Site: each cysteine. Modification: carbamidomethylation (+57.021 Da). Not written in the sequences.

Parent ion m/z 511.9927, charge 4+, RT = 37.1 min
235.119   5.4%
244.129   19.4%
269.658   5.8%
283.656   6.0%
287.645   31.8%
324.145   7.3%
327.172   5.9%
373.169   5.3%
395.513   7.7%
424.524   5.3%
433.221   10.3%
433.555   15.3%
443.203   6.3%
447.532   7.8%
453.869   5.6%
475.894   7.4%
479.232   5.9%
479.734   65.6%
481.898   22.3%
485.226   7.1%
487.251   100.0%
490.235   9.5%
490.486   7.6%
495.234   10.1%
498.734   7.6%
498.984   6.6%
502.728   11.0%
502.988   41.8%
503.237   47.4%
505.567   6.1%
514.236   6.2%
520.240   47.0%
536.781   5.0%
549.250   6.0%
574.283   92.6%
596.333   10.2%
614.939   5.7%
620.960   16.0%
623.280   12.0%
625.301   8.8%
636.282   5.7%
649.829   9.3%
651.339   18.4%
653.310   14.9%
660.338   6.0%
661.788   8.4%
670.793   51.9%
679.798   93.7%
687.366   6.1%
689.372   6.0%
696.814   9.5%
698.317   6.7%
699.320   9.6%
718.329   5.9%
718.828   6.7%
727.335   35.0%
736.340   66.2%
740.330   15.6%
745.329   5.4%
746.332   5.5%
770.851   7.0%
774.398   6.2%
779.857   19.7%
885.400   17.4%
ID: SPRPQSFCHSSSISPQDK [secure]
Mods: only the fixed ones; Chemical formula: C85H133N27O30S; Precursor error: -0.8 ppm; Intensity explained: 61%; Bond coverage: 11 of 17; From protein: Arf-GAP with SH3 domain, ANK repeat and PH domain-containing protein 1 (Asap1, Q9QWY8); Location: 748-765; Neutral mass: 2043.942 Da; Stretches of unproven order: R3-Q5, C8-H9, P15-K18
Ions assigned: 244.129 = y4(2+), 283.656 = b5(2+), 287.645 = y5(2+), 327.172 = b6(2+), 373.169 = y3-NH3, 395.513 = b10(3+), 424.524 = b11(3+), 487.251 = y4, 490.235 = y17(4+), 490.486 = y17(4+) 13C, 520.240 = b14(3+), 549.250 = b9(2+), 574.283 = y5, 620.960 = y16(3+), 623.280 = y11(2+), 636.282 = b11(2+), 653.310 = y17(3+), 670.793 = b12-H2O(2+), 679.798 = b12(2+), 687.366 = y6, 696.814 = y12(2+), 727.335 = b13-H2O(2+), 736.340 = b13(2+), 740.330 = y13(2+), 770.851 = b14-H2O(2+), 774.398 = y7, 779.857 = b14(2+)

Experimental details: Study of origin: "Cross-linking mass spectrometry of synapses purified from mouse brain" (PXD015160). The sample comes from Mus musculus. Synaptosomes cross-linked with 1 mM DSSO, urea denaturation, DTT/iodoacetamide, Lys-C and trypsin digestion, C18 desalting, SCX fractionation; C18 reversed-phase LC, Orbitrap Fusion CID-MS2-MS3-ETD-MS2. Conditions of this sample: material: hippocampal synaptosomes; treatment: DSSO cross-linking. The digesting enzyme was trypsin. Fragmentation: CID; instrument: LTQ Orbitrap.